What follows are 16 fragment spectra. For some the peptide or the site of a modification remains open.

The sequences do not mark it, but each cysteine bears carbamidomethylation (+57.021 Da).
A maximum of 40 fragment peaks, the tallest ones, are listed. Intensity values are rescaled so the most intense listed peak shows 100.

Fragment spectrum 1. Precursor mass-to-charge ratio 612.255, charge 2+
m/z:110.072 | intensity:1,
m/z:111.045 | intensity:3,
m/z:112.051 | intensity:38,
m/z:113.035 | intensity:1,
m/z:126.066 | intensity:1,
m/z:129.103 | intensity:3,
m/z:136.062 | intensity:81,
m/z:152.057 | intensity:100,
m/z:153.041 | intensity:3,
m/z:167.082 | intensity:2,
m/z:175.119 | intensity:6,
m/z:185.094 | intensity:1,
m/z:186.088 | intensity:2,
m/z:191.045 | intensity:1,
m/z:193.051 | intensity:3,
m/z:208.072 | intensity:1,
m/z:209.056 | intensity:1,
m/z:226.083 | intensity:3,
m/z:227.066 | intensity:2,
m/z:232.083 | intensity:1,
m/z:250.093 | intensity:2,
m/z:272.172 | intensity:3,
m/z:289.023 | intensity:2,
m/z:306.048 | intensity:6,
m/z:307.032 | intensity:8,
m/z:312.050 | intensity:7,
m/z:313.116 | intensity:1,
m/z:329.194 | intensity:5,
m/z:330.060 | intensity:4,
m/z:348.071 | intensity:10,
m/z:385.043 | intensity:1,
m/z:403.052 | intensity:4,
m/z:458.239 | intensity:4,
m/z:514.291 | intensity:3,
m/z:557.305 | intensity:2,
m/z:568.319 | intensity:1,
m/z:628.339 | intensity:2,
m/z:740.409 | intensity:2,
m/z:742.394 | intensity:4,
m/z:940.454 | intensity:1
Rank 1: no peptide assigned

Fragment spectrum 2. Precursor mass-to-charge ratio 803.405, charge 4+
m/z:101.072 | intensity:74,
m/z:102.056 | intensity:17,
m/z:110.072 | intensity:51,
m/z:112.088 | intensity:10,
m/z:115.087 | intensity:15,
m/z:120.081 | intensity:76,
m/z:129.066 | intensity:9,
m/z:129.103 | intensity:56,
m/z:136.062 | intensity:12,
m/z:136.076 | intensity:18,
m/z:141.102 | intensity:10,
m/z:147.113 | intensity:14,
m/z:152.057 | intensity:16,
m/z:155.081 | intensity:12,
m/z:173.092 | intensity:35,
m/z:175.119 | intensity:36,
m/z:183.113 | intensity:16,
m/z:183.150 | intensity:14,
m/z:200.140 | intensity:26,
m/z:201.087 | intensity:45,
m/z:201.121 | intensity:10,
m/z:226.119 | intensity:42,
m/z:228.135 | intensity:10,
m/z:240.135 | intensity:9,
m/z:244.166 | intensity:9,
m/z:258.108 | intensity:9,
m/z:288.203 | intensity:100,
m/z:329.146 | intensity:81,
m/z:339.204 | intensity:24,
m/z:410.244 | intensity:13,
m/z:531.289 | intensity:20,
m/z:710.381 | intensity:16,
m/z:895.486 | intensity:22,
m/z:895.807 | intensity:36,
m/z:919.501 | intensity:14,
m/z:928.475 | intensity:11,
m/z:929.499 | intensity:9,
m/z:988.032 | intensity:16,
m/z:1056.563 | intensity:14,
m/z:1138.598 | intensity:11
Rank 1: not identified

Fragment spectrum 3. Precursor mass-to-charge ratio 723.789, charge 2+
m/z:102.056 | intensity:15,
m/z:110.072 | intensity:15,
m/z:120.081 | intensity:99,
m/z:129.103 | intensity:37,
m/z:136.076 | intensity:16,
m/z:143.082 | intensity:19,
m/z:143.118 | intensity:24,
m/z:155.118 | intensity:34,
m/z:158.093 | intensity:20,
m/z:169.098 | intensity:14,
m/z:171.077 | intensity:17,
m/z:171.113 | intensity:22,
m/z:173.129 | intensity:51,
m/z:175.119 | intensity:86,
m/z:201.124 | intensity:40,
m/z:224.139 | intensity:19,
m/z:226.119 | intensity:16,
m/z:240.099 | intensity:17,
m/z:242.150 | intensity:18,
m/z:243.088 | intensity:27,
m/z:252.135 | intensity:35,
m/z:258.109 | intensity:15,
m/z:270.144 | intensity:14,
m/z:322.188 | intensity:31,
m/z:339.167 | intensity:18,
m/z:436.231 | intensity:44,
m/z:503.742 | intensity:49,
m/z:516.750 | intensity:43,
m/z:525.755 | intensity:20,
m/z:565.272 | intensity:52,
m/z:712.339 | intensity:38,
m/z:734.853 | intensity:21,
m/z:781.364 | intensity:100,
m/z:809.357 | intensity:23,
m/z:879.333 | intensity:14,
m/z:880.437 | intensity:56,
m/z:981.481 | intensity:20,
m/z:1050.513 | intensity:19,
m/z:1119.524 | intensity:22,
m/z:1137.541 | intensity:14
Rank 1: ISS(ph)TVS(ph)FENFR - 0.80 / IS(ph)STVS(ph)FENFR - 0.20
Localization is not certain.
Peak identities, assuming the first:
y(6)-H3PO4: 781.36
F immonium: 120.08
y(1): 175.12
y(7)-H3PO4: 880.44
y(4): 565.27
a(2): 173.13
y(3): 436.23
b(2): 201.12
y(5): 712.34
y(2): 322.19
y(1)-NH3: 158.09
y(8)-H3PO4: 981.48
E immonium: 102.06
y(6): 879.33
b(3)-H3PO4: 270.14

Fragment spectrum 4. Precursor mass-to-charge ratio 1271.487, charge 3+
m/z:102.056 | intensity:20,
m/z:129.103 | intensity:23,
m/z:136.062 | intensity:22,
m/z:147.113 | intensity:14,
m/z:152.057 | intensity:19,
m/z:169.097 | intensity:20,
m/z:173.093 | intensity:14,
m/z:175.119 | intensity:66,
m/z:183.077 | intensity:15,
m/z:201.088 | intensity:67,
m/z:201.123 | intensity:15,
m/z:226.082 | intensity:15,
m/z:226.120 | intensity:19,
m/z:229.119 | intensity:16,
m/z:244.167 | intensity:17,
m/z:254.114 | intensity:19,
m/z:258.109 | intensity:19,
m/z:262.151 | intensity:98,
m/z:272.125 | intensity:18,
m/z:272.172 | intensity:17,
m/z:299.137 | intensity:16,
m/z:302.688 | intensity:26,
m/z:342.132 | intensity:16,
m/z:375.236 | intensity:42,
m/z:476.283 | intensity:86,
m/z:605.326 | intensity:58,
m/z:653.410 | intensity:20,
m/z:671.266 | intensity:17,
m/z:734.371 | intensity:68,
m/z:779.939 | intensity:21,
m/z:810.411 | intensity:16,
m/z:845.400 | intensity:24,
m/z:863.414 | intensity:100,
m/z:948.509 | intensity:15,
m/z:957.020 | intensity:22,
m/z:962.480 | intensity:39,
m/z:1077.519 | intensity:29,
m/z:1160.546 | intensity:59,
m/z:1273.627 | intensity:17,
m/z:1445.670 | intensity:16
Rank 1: no confident match

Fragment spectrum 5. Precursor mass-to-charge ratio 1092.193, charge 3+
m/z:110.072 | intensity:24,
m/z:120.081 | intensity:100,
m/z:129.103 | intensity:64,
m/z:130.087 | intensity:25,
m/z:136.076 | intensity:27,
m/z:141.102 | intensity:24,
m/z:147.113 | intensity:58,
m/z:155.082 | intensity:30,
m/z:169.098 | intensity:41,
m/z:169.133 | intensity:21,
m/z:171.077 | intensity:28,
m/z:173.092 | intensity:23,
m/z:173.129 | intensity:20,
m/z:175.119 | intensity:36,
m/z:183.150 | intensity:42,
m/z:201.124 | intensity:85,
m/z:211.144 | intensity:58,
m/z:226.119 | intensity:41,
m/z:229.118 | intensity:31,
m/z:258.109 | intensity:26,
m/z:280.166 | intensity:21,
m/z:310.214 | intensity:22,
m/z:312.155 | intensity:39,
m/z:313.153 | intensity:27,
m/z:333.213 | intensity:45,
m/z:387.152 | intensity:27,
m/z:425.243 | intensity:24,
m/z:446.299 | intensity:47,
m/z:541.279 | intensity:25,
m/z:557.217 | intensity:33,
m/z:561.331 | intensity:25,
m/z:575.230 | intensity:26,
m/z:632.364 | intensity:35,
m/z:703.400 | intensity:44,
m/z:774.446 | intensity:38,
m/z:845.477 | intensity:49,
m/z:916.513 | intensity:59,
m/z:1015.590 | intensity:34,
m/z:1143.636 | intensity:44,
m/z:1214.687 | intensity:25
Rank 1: no reliable match

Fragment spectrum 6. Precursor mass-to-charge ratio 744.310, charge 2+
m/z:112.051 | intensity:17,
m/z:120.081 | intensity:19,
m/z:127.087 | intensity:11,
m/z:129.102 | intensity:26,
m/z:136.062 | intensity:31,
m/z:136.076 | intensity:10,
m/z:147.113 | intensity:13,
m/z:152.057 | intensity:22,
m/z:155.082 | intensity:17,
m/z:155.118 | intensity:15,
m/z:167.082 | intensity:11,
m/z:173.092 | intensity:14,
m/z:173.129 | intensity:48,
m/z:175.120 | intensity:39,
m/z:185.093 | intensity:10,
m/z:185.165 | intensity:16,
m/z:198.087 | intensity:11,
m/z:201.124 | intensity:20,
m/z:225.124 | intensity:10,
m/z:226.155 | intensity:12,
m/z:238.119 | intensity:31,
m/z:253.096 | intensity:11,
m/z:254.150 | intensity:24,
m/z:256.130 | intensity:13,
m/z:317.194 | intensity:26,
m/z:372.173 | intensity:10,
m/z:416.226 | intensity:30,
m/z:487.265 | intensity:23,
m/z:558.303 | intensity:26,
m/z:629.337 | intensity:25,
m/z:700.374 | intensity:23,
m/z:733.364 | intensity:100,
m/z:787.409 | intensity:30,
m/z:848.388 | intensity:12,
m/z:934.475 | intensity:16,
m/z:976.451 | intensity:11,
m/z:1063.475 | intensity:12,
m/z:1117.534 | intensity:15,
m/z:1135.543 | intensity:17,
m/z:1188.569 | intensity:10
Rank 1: ATT(ph)ASGADPFGDAAR - 0.75 / ATTAS(ph)GADPFGDAAR - 0.15 / AT(ph)TASGADPFGDAAR - 0.10
Localization is not certain.
Peak identities, assuming the first:
y(7): 733.36
y(1): 175.12
y(3): 317.19
F immonium: 120.08
b(2)-H2O: 155.08
b(2): 173.09
b(3)-H3PO4: 256.13
y(11): 1063.48
y(8): 848.39
y(10): 976.45

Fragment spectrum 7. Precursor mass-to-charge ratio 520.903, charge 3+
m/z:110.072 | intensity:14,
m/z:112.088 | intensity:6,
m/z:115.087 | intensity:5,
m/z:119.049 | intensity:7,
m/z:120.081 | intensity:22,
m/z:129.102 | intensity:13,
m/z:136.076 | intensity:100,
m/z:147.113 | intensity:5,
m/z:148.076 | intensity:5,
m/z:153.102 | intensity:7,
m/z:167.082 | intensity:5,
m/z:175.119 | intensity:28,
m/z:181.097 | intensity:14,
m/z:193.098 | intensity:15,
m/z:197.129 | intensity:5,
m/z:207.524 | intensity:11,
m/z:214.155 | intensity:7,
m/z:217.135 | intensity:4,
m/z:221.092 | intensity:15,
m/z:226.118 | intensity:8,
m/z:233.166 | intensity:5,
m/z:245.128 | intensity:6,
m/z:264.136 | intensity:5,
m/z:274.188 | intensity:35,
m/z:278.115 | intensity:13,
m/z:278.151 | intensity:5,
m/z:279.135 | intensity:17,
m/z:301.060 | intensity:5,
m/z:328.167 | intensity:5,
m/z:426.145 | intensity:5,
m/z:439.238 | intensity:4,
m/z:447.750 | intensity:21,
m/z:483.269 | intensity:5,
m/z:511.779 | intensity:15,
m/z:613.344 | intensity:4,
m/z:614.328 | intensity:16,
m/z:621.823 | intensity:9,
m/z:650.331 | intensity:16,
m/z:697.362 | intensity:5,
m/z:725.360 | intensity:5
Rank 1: YGGYGAPQAS(ph)PTRR - 0.90 / YGGYGAPQASPT(ph)RR - 0.10
Localization is not certain.
Peak identities, assuming the first:
Y immonium: 136.08
y(1): 175.12
y(8)-H3PO4++: 447.75
y(13)-H3PO4++: 650.33
b(2): 221.09
a(2): 193.10
y(10)-H3PO4++: 511.78
b(3): 278.12
y(12)-H3PO4++: 621.82
int(PQ): 226.12
R-NH3 immonium: 112.09
y(9)-H3PO4++: 483.27

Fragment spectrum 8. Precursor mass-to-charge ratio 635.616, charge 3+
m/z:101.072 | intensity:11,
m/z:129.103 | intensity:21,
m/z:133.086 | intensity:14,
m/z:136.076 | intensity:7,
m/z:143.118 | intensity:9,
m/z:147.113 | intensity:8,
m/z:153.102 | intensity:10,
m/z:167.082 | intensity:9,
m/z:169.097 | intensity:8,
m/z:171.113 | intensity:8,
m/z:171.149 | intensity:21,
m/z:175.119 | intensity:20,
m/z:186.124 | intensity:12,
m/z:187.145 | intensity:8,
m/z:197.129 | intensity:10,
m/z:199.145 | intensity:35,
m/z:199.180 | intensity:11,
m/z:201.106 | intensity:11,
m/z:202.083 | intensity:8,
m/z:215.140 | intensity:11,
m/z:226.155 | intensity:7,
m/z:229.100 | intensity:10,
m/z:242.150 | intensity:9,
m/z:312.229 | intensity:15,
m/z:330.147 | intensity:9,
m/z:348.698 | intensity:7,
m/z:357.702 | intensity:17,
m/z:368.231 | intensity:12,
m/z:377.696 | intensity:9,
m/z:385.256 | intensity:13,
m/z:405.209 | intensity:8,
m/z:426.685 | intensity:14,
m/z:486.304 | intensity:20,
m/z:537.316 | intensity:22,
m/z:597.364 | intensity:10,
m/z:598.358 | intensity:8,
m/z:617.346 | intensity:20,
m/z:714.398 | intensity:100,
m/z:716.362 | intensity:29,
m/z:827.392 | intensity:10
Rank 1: unassigned

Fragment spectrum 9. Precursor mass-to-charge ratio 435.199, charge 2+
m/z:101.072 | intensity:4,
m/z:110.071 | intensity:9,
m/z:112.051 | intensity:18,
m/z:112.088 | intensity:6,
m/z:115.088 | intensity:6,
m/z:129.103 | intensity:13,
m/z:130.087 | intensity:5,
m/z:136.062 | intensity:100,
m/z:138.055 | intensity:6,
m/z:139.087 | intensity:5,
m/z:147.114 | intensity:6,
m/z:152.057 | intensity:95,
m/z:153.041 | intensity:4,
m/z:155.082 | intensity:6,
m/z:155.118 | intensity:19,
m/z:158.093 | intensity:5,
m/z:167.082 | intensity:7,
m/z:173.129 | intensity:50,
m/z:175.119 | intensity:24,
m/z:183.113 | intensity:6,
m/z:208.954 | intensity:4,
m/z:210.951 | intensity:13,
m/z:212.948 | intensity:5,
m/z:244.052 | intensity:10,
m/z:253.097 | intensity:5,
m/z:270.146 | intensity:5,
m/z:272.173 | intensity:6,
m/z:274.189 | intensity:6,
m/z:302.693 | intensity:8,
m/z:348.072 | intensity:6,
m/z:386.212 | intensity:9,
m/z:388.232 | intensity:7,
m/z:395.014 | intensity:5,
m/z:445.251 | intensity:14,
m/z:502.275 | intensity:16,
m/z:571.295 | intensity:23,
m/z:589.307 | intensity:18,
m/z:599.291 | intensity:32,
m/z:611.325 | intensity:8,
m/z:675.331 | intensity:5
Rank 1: S(ph)ISGGGGVR - 0.95
Peak identities:
y(1): 175.12
y(7)-H2O: 571.30
y(7): 589.31
y(6): 502.28
y(5): 445.25
parent-H3PO4++: 386.21
y(4): 388.23
R-NH3 immonium: 112.09
b(2)-H3PO4: 183.11
y(2): 274.19
y(1)-NH3: 158.09
a(2): 253.10
b(3)-H3PO4: 270.15

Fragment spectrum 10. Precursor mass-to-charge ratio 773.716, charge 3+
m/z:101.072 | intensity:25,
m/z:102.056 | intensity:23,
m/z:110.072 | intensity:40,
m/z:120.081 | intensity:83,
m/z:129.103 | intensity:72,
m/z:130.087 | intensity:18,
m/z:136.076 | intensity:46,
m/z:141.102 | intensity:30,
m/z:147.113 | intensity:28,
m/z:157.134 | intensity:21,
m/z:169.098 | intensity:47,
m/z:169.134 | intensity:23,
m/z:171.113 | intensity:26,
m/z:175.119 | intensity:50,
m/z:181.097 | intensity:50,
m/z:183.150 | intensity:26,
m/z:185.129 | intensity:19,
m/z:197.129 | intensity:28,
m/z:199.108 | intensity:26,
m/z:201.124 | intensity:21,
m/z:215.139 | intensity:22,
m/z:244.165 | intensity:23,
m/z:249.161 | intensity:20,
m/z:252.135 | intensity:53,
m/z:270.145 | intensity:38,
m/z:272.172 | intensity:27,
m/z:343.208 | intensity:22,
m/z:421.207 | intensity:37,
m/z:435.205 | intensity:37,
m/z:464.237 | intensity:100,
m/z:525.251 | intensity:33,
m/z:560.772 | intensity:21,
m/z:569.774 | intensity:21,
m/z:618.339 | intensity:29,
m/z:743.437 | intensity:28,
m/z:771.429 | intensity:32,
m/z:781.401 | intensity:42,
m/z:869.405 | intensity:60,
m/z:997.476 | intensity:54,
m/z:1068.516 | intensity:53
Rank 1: RTHS(ph)PPIPTAIASEYFQAPR - 0.90 / RT(ph)HSPPIPTAIASEYFQAPR - 0.10
Localization is not certain.
Peak identities, assuming the first:
b(4)-H3PO4: 464.24
F immonium: 120.08
b(7): 869.41
y(8): 997.48
y(9): 1068.52
int(PTA-H2O): 252.14
y(1): 175.12
int(PT-H2O): 181.10
int(AP): 169.10
Y immonium: 136.08
y(6): 781.40
H immonium: 110.07
int(PTA): 270.15
b(7)++: 435.21
b(9)-H2O++: 525.25
b(7)-H3PO4: 771.43
int(AP-CO): 141.10
y(5): 618.34
y(2): 272.17
int(PT): 199.11
int(PT-CO): 171.11
Q immonium: 101.07
E immonium: 102.06
y(3): 343.21
b(10)-H2O++: 560.77
b(10)++: 569.77
int(AI-CO): 157.13
int(AI): 185.13

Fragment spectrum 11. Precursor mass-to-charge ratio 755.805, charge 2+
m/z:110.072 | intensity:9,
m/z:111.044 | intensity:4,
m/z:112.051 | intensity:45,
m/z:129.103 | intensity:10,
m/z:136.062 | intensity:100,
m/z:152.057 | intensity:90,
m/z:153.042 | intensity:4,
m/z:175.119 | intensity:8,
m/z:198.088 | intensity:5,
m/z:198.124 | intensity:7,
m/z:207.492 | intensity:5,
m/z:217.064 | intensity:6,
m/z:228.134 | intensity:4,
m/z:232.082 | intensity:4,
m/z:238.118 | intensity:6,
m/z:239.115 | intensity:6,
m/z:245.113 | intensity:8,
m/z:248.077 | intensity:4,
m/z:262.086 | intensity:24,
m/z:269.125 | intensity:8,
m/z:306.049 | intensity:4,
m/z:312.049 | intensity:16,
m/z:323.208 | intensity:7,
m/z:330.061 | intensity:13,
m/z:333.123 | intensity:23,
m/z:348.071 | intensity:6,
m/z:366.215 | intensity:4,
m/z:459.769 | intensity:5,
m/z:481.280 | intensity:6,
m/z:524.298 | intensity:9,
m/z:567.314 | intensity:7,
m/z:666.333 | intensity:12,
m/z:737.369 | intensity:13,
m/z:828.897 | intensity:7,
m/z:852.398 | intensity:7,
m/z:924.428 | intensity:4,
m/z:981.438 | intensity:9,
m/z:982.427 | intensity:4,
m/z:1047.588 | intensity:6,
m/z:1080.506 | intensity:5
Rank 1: M(ox)NAVEDAPTS(ph)HSR - 0.35 / M(ox)NAVEDAPTSHS(ph)R - 0.35 / M(ox)NAVEDAPT(ph)SHSR - 0.30
Localization is not certain.
Peak identities, assuming the first:
b(2): 262.09
b(3): 333.12
y(7)-H3PO4: 737.37
y(6)-H3PO4: 666.33
y(9)-H3PO4: 981.44
H immonium: 110.07
y(1): 175.12
b(3)-CH4SO: 269.13
y(8)-H3PO4: 852.40
b(2)-CH4SO: 198.09
y(10)-H3PO4: 1080.51
y(9)-H3PO4 isotope: 982.43

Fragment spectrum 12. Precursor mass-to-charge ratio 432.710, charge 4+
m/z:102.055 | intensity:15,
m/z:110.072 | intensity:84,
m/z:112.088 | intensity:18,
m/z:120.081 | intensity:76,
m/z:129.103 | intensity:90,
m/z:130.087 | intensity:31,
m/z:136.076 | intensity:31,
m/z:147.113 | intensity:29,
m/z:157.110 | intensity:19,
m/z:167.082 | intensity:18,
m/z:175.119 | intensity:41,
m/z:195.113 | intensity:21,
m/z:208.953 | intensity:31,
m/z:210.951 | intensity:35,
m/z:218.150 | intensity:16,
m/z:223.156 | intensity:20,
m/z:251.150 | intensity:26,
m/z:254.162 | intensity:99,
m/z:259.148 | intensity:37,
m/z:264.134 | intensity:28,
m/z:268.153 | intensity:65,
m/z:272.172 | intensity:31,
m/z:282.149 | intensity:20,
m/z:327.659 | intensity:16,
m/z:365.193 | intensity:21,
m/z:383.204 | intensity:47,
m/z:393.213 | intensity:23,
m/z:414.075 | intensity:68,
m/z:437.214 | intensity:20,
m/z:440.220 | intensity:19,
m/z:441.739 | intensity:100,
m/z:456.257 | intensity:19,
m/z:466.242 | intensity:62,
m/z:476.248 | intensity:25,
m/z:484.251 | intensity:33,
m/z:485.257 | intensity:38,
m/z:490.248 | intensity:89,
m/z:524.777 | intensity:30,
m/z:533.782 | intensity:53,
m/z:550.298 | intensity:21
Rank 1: RPETPPS(ph)PGYHRPR with an M+1 precursor - 0.70 / RPET(ph)PPSPGYHRPR with an M+1 precursor - 0.25
Localization is not certain.
Peak identities, assuming the first:
y(7)++: 441.74
b(2): 254.16
H immonium: 110.07
b(4)-H2O: 466.24
b(3): 383.20
y(1): 175.12
b(4): 484.25
Y immonium: 136.08
y(2): 272.17
y(9)-H3PO4++: 524.78
y(8)-H3PO4++: 476.25
y(6)++: 393.21
int(PP): 195.11
b(3)-H2O: 365.19
b(5)-H2O++: 282.15
y(1)-H2O: 157.11
a(4): 456.26
R-NH3 immonium: 112.09
E immonium: 102.06

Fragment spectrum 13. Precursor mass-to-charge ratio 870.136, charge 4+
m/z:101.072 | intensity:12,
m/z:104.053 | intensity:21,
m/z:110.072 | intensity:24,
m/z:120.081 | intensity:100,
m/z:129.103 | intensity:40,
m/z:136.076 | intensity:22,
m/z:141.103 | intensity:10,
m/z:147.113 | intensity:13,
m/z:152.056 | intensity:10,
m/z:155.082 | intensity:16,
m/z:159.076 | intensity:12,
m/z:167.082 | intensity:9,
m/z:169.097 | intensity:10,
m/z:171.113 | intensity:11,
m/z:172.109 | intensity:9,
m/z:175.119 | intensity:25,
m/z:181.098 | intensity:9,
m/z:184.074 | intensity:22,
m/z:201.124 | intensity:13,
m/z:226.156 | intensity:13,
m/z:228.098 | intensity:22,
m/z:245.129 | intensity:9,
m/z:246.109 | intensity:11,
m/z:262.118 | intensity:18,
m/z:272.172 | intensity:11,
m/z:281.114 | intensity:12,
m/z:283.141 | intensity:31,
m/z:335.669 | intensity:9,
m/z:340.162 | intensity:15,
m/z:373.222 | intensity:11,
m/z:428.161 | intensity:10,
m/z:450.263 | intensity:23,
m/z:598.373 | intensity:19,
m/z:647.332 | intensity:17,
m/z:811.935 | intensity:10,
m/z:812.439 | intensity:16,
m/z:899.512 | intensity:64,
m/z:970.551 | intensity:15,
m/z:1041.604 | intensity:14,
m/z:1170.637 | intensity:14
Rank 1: none found

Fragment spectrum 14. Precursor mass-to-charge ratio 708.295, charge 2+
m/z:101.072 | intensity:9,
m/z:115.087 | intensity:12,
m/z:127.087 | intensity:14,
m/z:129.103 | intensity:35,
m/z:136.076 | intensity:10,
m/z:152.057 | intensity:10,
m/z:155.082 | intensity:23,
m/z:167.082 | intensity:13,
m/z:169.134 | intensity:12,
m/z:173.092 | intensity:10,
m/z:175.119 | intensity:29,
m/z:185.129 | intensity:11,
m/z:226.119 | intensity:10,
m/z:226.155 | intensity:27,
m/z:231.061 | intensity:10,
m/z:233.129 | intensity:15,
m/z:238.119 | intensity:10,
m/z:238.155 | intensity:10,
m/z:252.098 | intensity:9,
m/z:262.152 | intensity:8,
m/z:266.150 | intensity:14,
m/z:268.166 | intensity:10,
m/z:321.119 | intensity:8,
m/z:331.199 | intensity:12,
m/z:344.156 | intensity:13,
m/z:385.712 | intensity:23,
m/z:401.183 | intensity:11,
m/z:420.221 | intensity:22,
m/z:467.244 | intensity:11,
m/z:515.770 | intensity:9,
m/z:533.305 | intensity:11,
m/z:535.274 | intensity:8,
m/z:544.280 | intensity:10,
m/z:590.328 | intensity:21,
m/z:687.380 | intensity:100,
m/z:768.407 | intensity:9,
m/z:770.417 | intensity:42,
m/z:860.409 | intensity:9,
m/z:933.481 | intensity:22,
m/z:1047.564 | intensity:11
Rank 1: DDGPYT(ph)PGLSASR - 0.99
Peak identities:
y(7): 687.38
y(8)-H3PO4: 770.42
y(1): 175.12
int(GP): 155.08
y(8)-H3PO4++: 385.71
y(9)-H3PO4: 933.48
y(4): 420.22
y(6): 590.33
int(GP-CO): 127.09
y(9)-H3PO4++: 467.24
y(5): 533.31
Y immonium: 136.08
y(11)-H3PO4++: 544.28
int(PGL): 268.17
b(2): 231.06
y(10)-H3PO4++: 515.77
y(2): 262.15

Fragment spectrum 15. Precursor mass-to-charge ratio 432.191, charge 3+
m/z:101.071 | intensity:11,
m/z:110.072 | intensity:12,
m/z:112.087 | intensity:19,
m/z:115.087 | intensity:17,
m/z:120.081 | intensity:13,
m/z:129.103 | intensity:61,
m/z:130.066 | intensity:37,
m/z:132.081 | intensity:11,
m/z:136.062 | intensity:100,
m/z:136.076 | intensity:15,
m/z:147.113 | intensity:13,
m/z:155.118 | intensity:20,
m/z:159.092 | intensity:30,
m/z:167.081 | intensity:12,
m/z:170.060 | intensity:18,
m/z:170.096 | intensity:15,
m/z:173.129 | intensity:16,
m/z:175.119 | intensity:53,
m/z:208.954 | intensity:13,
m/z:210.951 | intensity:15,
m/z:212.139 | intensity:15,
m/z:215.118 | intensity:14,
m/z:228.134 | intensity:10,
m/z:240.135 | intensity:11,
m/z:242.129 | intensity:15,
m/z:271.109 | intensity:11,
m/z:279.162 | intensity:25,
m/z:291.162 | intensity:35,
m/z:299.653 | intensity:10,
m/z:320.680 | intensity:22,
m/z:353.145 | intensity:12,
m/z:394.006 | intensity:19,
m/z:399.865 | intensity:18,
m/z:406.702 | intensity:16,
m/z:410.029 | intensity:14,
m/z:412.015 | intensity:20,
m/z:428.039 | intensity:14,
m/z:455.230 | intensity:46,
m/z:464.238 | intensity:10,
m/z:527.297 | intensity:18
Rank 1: WTPGDT(ph)PERR - 0.95 / WT(ph)PGDTPERR - 0.05
Localization is not certain.
Peak identities, assuming the first:
y(1): 175.12
y(8)-H3PO4++: 455.23
W immonium: 159.09
y(4)++: 279.16
y(5)-H3PO4++: 320.68
R-NH3 immonium: 112.09
y(7)-H3PO4++: 406.70

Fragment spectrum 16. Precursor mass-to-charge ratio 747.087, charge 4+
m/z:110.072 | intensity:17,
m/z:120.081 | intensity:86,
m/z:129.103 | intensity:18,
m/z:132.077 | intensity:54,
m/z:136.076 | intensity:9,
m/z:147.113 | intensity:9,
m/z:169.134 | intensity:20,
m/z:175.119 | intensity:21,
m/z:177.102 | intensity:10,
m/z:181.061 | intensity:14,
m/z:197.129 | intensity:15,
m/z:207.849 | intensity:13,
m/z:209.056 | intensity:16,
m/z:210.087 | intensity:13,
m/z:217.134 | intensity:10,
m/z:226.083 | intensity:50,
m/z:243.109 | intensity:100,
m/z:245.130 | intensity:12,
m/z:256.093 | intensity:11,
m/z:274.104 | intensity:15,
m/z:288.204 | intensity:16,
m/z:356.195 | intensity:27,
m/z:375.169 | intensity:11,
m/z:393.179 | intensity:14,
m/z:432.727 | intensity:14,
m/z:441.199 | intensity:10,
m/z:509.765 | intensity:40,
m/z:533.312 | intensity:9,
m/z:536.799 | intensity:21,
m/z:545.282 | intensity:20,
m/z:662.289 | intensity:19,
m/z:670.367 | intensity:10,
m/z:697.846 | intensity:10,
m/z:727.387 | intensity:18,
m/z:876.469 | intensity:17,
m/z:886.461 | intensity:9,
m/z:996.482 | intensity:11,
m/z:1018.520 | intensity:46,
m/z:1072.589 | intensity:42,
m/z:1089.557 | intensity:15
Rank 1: unassigned

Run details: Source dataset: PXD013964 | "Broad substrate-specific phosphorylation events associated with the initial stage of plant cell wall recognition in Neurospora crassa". The specimen is from Neurospora crassa. Mass spectrometer: Q Exactive.